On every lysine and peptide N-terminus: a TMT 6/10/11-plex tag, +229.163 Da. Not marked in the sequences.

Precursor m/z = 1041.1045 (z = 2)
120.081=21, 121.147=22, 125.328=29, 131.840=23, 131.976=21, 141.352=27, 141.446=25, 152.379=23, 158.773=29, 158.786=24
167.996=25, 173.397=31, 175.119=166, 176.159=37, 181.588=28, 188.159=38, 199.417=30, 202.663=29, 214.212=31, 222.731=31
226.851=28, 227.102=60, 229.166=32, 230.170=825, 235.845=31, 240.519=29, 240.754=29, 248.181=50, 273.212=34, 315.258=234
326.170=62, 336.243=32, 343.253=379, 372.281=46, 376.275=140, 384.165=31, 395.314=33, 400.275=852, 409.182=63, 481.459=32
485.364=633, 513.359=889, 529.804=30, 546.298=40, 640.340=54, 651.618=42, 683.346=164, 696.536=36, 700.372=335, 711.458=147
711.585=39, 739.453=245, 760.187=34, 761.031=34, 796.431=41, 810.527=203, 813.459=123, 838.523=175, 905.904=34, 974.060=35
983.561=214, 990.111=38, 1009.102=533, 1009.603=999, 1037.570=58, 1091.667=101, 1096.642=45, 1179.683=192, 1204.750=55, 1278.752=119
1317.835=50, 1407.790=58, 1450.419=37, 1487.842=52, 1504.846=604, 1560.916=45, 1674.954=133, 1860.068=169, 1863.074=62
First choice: LGLPEVM(ox)LGLLPGGGGTVR
Confidence in the match: 99%
Modifications: oxidation on M7
Formula: C90[13C]4H162N23[15N]O26S
Theoretical neutral mass: 2080.1917 Da
Precursor error: +1.3 ppm
Share of listed intensity explained: 82%
Cleavages seen: 11 of 18
Protein: Trifunctional enzyme subunit alpha, mitochondrial (Mtpalpha, Q9V397)
Measured neutral mass: 2080.194 Da
Order not fixed by the main ion series: P4-E5, G9-L10, P12-G13, G14-V18
Ions assigned: y1 at 175.119 | y6 at 546.298 | y8 at 700.372 | y9 at 813.459 | y11 at 983.561 | y12 at 1096.642 | b1 at 343.253 | b2 at 400.275 | b3 at 513.359 | b5 at 739.453 | b6 at 838.523 | y8-NH3 at 683.346 | y9-NH3 at 796.431 | y13-CH4SO at 1179.683 | y14-CH4SO at 1278.752 | y15-CH4SO at 1407.790 | y16-CH4SO at 1504.846 | y18-CH4SO at 1674.954 | b9-CH4SO at 1091.667 | b10-CH4SO at 1204.750 | b11-CH4SO at 1317.835 | a1 at 315.258 | a2 at 372.281 | a3 at 485.364 | a5 at 711.458 | a6 at 810.527 | precursor-CH4SO++ at 1009.102 | int. PE at 227.102 | int. PEV at 326.170 | tag ion at 230.170 | precursor-CH4SO++ 13C at 1009.603

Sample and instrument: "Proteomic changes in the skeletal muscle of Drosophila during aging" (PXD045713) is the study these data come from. Sample from Drosophila melanogaster. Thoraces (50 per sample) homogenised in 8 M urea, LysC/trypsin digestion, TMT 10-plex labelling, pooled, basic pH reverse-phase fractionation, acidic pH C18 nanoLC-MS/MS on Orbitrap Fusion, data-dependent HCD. Sample details: run type: fraction series; strain: w1118; material: thorax (skeletal muscle), male; mixed conditions: age 1 week and 8 weeks; fraction: 9. Protein digestion was performed with trypsin. Fragmentation by HCD; spectra measured on Orbitrap Fusion.